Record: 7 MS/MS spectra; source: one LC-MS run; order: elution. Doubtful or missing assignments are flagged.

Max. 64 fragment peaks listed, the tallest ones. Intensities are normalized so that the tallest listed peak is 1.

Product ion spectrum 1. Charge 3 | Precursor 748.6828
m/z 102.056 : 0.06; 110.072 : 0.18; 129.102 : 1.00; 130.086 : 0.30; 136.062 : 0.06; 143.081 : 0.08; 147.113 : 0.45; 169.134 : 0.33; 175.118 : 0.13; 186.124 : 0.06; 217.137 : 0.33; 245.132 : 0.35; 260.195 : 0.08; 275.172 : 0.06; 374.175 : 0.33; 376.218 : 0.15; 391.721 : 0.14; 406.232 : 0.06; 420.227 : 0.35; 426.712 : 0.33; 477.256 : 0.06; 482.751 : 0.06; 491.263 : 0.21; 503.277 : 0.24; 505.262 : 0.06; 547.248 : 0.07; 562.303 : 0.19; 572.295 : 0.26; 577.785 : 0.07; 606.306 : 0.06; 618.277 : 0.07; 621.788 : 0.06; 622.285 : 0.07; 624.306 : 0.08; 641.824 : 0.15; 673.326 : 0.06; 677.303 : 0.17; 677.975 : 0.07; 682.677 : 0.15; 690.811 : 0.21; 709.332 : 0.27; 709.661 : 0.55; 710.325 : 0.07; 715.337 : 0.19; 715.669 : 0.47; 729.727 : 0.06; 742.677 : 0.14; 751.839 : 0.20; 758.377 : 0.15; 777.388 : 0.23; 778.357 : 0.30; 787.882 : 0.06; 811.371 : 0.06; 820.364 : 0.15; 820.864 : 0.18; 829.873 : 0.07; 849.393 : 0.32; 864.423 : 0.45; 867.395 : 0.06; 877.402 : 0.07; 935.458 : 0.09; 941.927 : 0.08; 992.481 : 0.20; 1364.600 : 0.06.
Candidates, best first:
1) SMRKS(+79.97)PLGGGGGSGASSQAAC(+57.02)LK - near certain
Share of listed intensity explained: 44%
Organism: Homo sapiens
Peak assignments:
mz,ion
147.113,y1
260.195,y2
420.227,y3
491.263,y4
562.303,y5
777.388,y7
864.423,y8
935.458,y9
992.481,y10
1364.600,y16
787.882,y18++
503.277,b4
690.811,b15++
877.402,b19++
129.102,y1-H2O
130.086,y1-NH3
673.326,y6-NH3
572.295,b5-H3PO4
391.721,b7-H3PO4++
477.256,b10-H3PO4++
577.785,b13-H3PO4++
606.306,b14-H3PO4++
641.824,b15-H3PO4++
742.677,precursor-H2O+++

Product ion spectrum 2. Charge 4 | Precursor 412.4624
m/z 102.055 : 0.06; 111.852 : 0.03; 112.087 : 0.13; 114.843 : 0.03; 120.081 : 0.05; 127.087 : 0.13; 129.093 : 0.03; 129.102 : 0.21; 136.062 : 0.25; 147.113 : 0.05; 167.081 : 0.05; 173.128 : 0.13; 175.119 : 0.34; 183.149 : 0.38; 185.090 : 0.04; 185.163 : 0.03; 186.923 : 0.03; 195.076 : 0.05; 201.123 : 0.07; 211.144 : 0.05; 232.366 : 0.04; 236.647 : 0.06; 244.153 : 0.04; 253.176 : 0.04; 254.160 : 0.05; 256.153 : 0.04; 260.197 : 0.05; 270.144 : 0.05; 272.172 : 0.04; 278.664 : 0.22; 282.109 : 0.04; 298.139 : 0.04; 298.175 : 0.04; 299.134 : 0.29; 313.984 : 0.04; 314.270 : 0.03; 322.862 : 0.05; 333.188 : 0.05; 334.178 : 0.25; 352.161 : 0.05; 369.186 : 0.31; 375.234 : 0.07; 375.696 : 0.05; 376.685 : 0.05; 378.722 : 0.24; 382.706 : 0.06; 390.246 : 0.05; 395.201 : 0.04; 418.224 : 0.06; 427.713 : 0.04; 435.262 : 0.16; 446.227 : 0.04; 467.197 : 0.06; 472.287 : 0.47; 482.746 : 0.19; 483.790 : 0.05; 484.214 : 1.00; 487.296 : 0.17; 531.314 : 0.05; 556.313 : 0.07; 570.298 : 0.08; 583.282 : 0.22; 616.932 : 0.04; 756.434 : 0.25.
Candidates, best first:
1) RPDDVPLSLS(+79.97)PSKR - near certain
Share of listed intensity explained: 56%
Organism: Homo sapiens
Peak assignments:
mz,ion
175.119,y1
390.246,y3
487.296,y4
244.153,y4++
427.713,y7++
254.160,b2
369.186,b3
484.214,b4
583.282,b5
556.313,y5-H3PO4
278.664,y5-H3PO4++
756.434,y7-H3PO4
378.722,y7-H3PO4++
435.262,y8-H3PO4++
483.790,y9-H3PO4++
352.161,b3-NH3
167.081,internal-PS-H2O
173.128,internal-LS-CO
183.149,internal-PL-CO
185.090,internal-PS
201.123,internal-LS
211.144,internal-PL
298.175,internal-PLS
112.087,imm R-NH3

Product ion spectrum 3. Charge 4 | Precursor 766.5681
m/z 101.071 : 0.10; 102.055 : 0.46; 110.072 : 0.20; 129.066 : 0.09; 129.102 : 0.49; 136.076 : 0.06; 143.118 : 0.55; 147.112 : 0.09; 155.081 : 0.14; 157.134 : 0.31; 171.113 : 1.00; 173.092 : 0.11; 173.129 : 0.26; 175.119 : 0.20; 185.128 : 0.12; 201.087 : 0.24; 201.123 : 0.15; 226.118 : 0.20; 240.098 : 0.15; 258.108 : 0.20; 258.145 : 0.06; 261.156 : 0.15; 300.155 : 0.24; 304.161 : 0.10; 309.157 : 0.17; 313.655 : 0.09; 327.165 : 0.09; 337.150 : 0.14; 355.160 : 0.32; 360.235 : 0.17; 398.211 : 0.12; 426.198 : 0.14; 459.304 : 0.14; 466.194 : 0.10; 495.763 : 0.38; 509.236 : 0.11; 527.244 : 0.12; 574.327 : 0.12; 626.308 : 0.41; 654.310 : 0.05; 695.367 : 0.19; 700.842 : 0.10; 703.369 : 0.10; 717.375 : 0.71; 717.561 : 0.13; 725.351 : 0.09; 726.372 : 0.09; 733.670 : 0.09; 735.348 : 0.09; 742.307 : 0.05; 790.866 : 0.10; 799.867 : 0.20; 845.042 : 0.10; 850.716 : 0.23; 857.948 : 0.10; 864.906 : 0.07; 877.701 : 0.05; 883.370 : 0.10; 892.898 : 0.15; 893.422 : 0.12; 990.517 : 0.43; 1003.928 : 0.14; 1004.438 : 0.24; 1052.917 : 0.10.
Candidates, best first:
1) VAEPGAEATS(+79.97)STGEES(+79.97)GSEHPPAVPMHNK - long shot
2) VAEPGAEATSS(+79.97)TGEES(+79.97)GSEHPPAVPMHNK - long shot
3) VAEPGAEAT(+79.97)SSTGEES(+79.97)GSEHPPAVPMHNK - long shot
4) VAEPGAEATSST(+79.97)GEES(+79.97)GSEHPPAVPMHNK - long shot
Peak assignments (first sequence):
mz,ion
147.112,y1
261.156,y2
398.211,y3
626.308,y5
313.655,y5++
990.517,y9
495.763,y9++
700.842,y13++
171.113,b2
300.155,b3
654.310,b7
725.351,b8
129.102,y1-H2O
735.348,y14-H3PO4++
799.867,y15-H3PO4++
892.898,y17-H3PO4++
143.118,a2
226.118,internal-PGA
240.098,internal-GAE-H2O
258.108,internal-GAE
355.160,internal-AEPG
426.198,internal-PGAEA
527.244,internal-PGAEAT
102.055,imm E
110.072,imm H

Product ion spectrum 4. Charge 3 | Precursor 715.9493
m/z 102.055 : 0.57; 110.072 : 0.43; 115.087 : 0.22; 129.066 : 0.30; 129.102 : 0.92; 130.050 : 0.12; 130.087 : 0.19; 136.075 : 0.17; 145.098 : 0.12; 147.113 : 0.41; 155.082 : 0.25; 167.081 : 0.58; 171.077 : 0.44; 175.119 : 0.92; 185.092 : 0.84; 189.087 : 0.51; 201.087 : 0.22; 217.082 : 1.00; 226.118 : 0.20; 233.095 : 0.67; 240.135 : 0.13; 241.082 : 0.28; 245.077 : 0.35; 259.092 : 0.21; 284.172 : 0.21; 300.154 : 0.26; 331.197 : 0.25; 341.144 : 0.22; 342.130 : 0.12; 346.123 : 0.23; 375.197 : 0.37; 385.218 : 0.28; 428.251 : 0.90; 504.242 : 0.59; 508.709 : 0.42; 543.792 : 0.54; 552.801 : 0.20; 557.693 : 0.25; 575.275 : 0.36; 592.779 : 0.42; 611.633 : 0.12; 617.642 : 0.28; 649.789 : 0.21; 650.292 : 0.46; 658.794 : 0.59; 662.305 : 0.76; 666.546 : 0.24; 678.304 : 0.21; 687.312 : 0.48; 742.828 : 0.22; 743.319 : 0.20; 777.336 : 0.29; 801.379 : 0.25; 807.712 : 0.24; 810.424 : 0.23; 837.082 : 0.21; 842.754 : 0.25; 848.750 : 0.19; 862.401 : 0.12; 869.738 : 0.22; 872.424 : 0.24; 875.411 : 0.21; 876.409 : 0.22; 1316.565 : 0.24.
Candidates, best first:
1) TDEEAEGPYS(+79.97)DNEMLTHK - very likely
Share of listed intensity explained: 28%
Organism: Homo sapiens
Peak assignments:
mz,ion
147.113,y1
284.172,y2
385.218,y3
872.424,y7
217.082,b2
346.123,b3
129.102,y1-H2O
130.087,y1-NH3
658.794,y11-H3PO4++
687.312,y12-H3PO4++
189.087,a2
102.055,imm E
110.072,imm H
136.075,imm Y

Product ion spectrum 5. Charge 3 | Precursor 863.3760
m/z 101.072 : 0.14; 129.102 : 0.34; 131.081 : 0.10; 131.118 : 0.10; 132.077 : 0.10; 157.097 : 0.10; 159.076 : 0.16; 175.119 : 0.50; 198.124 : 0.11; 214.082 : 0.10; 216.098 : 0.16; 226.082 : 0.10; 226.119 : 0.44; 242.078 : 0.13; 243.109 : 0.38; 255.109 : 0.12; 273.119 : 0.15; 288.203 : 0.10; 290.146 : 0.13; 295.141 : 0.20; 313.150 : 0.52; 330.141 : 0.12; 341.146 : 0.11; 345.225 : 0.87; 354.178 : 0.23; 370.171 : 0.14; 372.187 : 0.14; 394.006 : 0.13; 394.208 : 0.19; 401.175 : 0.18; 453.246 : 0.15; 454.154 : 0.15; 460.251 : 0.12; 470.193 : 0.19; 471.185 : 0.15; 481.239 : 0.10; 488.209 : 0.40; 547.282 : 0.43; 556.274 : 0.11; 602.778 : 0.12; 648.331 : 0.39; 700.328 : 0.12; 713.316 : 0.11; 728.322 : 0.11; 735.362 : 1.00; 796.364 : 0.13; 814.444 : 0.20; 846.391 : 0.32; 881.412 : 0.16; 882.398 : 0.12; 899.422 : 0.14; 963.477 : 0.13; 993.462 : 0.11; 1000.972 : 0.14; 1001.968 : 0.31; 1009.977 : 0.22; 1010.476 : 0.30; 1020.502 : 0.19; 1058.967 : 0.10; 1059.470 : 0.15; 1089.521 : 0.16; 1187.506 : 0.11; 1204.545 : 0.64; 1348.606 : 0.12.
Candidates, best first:
1) SANQSPQSVGSSGVDS(+79.97)GVESTSDGLR - near certain
Share of listed intensity explained: 73%
Organism: Homo sapiens
Peak assignments:
mz,ion
175.119,y1
288.203,y2
345.225,y3
460.251,y4
547.282,y5
648.331,y6
735.362,y7
963.477,y9
1020.502,y10
159.076,b2
273.119,b3
401.175,b4
488.209,b5
713.316,b7
899.422,b9
846.391,y8-H2O
1089.521,y11-H3PO4
1204.545,y12-H3PO4
602.778,y12-H3PO4++
796.364,y17-H3PO4++
1001.968,y21-H3PO4++
255.109,b3-H2O
471.185,b5-NH3
881.412,b9-H2O
882.398,b9-NH3
131.081,a2
129.102,internal-VG-CO
157.097,internal-VG
198.124,internal-PQ-CO
216.098,internal-QS
226.119,internal-PQ
243.109,internal-NQ
295.141,internal-QSP-H2O
313.150,internal-QSP
330.141,internal-NQS
372.187,internal-QSVG
556.274,internal-PQSVGS
101.072,imm Q

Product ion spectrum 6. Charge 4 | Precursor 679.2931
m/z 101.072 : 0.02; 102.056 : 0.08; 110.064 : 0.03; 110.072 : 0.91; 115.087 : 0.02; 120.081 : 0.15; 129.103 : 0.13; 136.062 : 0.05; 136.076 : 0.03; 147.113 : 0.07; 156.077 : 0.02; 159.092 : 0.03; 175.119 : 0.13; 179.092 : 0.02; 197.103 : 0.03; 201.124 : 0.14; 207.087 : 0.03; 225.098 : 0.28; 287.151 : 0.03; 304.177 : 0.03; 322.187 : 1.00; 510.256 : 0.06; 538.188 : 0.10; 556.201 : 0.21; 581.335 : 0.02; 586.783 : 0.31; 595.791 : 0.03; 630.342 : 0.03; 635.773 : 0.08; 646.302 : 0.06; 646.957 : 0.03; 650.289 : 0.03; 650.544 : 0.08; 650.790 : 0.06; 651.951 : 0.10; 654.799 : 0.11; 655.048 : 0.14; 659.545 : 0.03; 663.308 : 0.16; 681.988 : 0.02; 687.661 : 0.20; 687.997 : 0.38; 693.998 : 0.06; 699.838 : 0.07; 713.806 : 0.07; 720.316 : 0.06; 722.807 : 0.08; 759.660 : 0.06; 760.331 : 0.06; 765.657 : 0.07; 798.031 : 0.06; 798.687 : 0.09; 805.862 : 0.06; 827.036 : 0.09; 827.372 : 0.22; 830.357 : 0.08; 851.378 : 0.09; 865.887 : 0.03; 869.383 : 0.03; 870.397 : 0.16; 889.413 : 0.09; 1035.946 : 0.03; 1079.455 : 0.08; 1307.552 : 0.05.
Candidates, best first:
1) HSSEDFRFPPEDFRHS(+79.97)PEDFR - very likely
Share of listed intensity explained: 57%
Organism: Homo sapiens
Peak assignments:
mz,ion
175.119,y1
322.187,y2
663.308,y5
635.773,y9++
720.316,y16+++
225.098,b2
556.201,b5
722.807,b12++
304.177,y2-H2O
869.383,y7-H3PO4
586.783,y9-H3PO4++
805.862,y13-H3PO4++
207.087,b2-H2O
538.188,b5-H2O
713.806,b12-H2O++
865.887,b14-NH3++
197.103,a2
654.799,precursor-H3PO4++++
102.056,imm E
110.072,imm H
120.081,imm F
655.048,precursor-H3PO4++++ M+1

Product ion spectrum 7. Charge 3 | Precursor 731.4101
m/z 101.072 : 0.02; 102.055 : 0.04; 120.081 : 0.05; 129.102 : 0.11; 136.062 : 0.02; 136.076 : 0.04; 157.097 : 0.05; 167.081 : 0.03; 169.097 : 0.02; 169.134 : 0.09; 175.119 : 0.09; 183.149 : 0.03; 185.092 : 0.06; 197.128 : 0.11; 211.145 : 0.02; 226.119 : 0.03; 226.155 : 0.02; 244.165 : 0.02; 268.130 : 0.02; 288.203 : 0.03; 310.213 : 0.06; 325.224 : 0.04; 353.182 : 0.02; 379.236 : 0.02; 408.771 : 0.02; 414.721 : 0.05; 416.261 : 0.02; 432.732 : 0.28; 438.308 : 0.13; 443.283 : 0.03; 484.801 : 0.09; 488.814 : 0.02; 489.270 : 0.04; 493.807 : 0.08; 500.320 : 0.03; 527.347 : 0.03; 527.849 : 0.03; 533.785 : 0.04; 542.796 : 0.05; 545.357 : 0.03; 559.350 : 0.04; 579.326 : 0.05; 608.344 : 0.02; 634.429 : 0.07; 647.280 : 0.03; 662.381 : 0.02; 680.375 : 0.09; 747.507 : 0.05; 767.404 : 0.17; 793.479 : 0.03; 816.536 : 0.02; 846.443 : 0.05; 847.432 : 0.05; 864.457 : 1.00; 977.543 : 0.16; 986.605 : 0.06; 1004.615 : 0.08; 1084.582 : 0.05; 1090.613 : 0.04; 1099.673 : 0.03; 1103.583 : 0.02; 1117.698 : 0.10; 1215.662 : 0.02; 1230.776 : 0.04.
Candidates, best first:
1) KPVIPVLS(+79.97)STILPSTYQIR - very likely
2) KPVIPVLSS(+79.97)TILPSTYQIR - long shot
Share of listed intensity explained: 75%
Organism: Homo sapiens
Peak assignments (first sequence):
mz,ion
175.119,y1
288.203,y2
416.261,y3
579.326,y4
680.375,y5
767.404,y6
864.457,y7
432.732,y7++
977.543,y8
489.270,y8++
226.155,b2
325.224,b3
438.308,b4
634.429,b6
747.507,b7
608.344,b11++
846.443,y7-H2O
847.432,y7-NH3
211.145,b4-NH3++
816.536,b8-H3PO4
408.771,b8-H3PO4++
1004.615,b10-H3PO4
1084.582,b10-H2O
542.796,b10-H2O++
1117.698,b11-H3PO4
559.350,b11-H3PO4++
1230.776,b12-H3PO4
157.097,internal-PS-CO
167.081,internal-PS-H2O
169.134,internal-PV-CO
185.092,internal-PS
197.128,internal-PV
310.213,internal-PVI
101.072,imm Q
136.076,imm Y

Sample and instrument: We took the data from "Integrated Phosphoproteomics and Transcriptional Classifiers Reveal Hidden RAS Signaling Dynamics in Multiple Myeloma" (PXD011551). The material is from Homo sapiens. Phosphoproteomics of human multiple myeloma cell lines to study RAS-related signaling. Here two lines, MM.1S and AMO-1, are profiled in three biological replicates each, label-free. The sample: health: multiple myeloma; strain: AMO-1; extract: phosphopeptide enrichment (Fe3+-IMAC). Proteins were subjected to digestion with trypsin. The fragmentation method was HCD, and the measurements were made on Q Exactive Plus.